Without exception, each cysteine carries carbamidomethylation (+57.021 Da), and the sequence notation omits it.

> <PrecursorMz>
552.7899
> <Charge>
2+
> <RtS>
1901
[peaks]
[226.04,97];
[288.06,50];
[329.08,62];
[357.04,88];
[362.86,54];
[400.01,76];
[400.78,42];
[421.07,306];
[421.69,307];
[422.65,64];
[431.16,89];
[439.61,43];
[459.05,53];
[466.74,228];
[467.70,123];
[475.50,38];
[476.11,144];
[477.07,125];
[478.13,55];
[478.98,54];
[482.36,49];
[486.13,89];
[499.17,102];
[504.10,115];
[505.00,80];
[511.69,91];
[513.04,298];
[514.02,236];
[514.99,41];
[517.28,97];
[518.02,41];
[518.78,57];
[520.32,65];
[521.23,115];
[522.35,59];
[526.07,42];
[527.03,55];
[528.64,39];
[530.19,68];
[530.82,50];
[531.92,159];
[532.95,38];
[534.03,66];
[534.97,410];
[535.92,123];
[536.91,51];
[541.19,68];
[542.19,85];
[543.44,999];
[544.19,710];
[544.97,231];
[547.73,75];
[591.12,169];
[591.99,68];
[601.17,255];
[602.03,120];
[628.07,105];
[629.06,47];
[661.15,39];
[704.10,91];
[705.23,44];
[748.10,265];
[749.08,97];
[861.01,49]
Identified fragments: y2 288.06 | y5 601.17 | y6 748.10 | y7²⁺ 431.16 | y8²⁺ 466.74 | y9²⁺ 517.28 | b4 357.04 | b5 504.10 | b6 591.12 | b3-H2O 226.04 | b5-H2O 486.13 | a4 329.08 | a5 476.11 | precursor-H2O²⁺ 543.44 | b6+i 591.99 | y5+i 602.03 | y6+i 749.08
Candidate: ATALM(+15.99)SPEIR
How sure: 99%
Calculated monoisotopic mass: 1103.5645 Da | Share of listed intensity explained: 37% | Cleavages seen: 7 of 9 | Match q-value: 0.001 | Order not fixed by the main ion series: P7-E8, I9-R10

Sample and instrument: The digest was prepared with trypsin. How were the ions fragmented? By CID. Expect fragment mass errors of up to 0.5 m/z.